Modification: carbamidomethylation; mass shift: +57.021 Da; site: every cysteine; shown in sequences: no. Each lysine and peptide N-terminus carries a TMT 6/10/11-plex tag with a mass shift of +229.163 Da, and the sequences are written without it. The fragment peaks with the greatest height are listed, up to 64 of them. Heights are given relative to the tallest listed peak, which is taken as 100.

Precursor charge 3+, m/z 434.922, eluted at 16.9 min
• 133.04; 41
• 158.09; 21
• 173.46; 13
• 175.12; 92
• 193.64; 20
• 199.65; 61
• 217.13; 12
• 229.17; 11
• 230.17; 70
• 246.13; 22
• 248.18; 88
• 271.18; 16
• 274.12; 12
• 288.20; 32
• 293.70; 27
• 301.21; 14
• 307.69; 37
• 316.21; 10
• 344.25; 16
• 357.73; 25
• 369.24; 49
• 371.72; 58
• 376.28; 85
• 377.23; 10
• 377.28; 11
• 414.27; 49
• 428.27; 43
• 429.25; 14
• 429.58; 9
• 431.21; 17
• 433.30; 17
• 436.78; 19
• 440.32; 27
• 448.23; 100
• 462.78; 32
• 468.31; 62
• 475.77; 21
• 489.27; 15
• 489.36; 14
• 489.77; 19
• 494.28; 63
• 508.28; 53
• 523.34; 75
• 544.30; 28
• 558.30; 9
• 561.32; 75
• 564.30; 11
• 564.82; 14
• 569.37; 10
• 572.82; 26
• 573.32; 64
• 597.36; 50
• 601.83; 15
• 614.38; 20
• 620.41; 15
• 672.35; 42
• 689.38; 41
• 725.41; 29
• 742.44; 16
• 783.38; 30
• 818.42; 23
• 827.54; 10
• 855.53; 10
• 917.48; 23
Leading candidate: RVEQLCIR
Estimated probability: 0.99
Also possible: none in contention
Monoisotopic mass: 1301.7441 Da
Bonds covered: 7 of 7
Annotated peaks: 175.12 is y1; 288.20 is y2; 448.23 is y3; 561.32 is y4; 689.38 is y5; 818.42 is y6; 917.48 is y7; 193.64 is b1²⁺; 614.38 is b3; 307.69 is b3²⁺; 742.44 is b4; 371.72 is b4²⁺; 855.53 is b5; 428.27 is b5²⁺; 508.28 is b6²⁺; 158.09 is y1-NH3; 271.18 is y2-NH3; 431.21 is y3-NH3; 672.35 is y5-NH3; 468.31 is b2-NH3; 597.36 is b3-NH3; 725.41 is b4-NH3; 246.13 is int LC-CO; 274.12 is int LC; 133.04 is imm C(cam); 230.17 is whole tag

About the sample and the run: The sample was taken from Arabidopsis thaliana. Recorded for this sample: material: seedling. Protease: trypsin. Spectra from Q Exactive, fragmentation method HCD.